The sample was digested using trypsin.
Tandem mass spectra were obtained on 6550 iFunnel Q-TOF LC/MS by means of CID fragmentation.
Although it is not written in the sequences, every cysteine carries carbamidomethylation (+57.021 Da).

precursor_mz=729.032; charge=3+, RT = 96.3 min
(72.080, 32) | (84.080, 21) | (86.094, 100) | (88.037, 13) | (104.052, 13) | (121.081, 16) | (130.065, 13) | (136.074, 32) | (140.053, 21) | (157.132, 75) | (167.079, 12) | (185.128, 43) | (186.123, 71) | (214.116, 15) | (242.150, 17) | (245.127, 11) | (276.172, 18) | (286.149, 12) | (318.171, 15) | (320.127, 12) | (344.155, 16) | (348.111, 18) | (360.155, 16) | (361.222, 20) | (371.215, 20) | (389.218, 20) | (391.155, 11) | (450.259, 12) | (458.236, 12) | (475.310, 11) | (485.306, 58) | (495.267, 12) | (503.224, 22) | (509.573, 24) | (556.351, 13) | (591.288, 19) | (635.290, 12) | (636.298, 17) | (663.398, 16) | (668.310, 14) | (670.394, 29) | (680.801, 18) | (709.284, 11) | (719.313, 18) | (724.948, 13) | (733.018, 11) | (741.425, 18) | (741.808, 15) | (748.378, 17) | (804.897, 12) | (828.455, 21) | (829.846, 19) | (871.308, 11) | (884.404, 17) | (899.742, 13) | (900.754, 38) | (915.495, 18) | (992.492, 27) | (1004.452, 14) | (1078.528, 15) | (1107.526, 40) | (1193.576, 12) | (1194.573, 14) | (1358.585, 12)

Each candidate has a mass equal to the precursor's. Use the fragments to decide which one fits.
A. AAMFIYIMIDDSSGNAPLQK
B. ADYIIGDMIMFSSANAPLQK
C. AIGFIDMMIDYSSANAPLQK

C - AIGFIDMMIDYSSANAPLQK. Matched b and y ion counts: 3 for A, 9 for B and 14 for C.

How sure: 0.99
Annotated peaks: 485.306 is y4+; 556.351 is y5+; 670.394 is y6+; 741.425 is y7+; 371.215 is y7++; 828.455 is y8+; 915.495 is y9+; 1193.576 is y11+; 185.128 is b2+; 242.150 is b3+; 389.218 is b4+; 748.378 is b7+; 992.492 is b9+; 1107.526 is b10+; 157.132 is a2+; 361.222 is a4+; 344.155 is int. SANA; 84.080 is imm. K-NH3; 86.094 is imm. L/I; 104.052 is imm. M; 136.074 is imm. Y; 1194.573 is y11+ isotope